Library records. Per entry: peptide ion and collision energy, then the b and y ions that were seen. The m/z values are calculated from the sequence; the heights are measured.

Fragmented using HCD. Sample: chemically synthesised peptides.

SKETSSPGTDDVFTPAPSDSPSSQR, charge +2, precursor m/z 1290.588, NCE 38
175.12 (10) [y1]
216.13 (13) [b2]
303.18 (4) [y2]
345.18 (12) [b3]
390.21 (5) [y3]
446.22 (5) [b4]
477.24 (2) [y4]
533.26 (4) [b5]
574.29 (18) [y5]
620.29 (6) [b6]
661.33 (100) [y6]
776.35 (4) [y7]
863.39 (4) [y8]
960.43 (28) [b19^2]
960.44 (28) [y9]
1031.48 (6) [y10]
1105.46 (3) [b11]
1128.53 (55) [y11]
1204.53 (1) [b12]
1229.58 (13) [y12]
1376.64 (13) [y13]
1475.71 (10) [y14]
1590.74 (5) [y15]
1705.77 (2) [y16]
1863.84 (1) [y18]
1960.89 (4) [y19]

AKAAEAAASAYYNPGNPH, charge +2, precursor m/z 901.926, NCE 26
156.08 (16) [y1]
200.14 (17) [b2]
253.13 (100) [y2]
271.18 (12) [b3]
342.21 (11) [b4]
367.17 (7) [y3]
386.20 (2) [b9^2]
424.19 (6) [y4]
471.26 (21) [b5]
521.25 (95) [y5]
542.29 (25) [b6]
613.33 (31) [b7]
635.29 (26) [y6]
684.37 (32) [b8]
718.84 (1) [b15^2]
766.84 (1) [y15^2]
771.40 (15) [b9]
775.87 (3) [b16^2]
798.35 (19) [y7]
802.36 (1) [y16^2]
842.44 (17) [b10]
866.41 (5) [y17^2]
961.42 (24) [y8]
1005.50 (14) [b11]
1032.45 (17) [y9]
1119.49 (33) [y10]
1168.56 (13) [b12]
1190.52 (29) [y11]
1261.56 (22) [y12]
1282.61 (24) [b13]
1332.60 (19) [y13]
1379.66 (1) [b14]
1436.68 (2) [b15]
1461.64 (8) [y14]
1532.68 (6) [y15]
1550.72 (19) [b16]
1603.71 (6) [y16]

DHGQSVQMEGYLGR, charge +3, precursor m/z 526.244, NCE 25
175.12 (21) [y1]
232.14 (9) [y2]
312.64 (6) [b6^2]
345.22 (18) [y3]
376.67 (24) [b7^2]
477.23 (19) [y8^2]
508.29 (36) [y4]
525.21 (39) [b5]
565.31 (100) [y5]
624.27 (44) [b6]
694.35 (65) [y6]
752.33 (54) [b7]
825.39 (77) [y7]
883.37 (10) [b8]
953.45 (23) [y8]

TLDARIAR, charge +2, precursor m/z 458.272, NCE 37
175.12 (21) [y1]
215.14 (6) [b2]
246.16 (4) [y2]
258.17 (2) [y4^2]
293.69 (100) [y5^2]
330.17 (2) [b3]
351.21 (9) [y6^2]
359.24 (9) [y3]
401.20 (1) [b4]
407.75 (4) [y7^2]
557.30 (4) [b5]
586.38 (1) [y5]
670.39 (1) [b6]
701.41 (3) [y6]
741.43 (3) [b7]

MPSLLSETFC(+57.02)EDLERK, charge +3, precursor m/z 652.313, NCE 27
147.11 (27) [y1]
229.10 (9) [b2]
303.21 (8) [y2]
429.22 (7) [b4]
475.22 (5) [y7^2]
548.76 (9) [y8^2]
599.28 (9) [y9^2]
660.37 (6) [y5]
663.80 (12) [y10^2]
707.32 (53) [y11^2]
763.86 (56) [y12^2]
789.41 (20) [y6]
820.40 (30) [y13^2]
859.42 (6) [b8]
863.92 (76) [y14^2]
912.45 (100) [y15^2]
949.44 (11) [y7]
1006.49 (6) [b9]
1326.60 (6) [y10]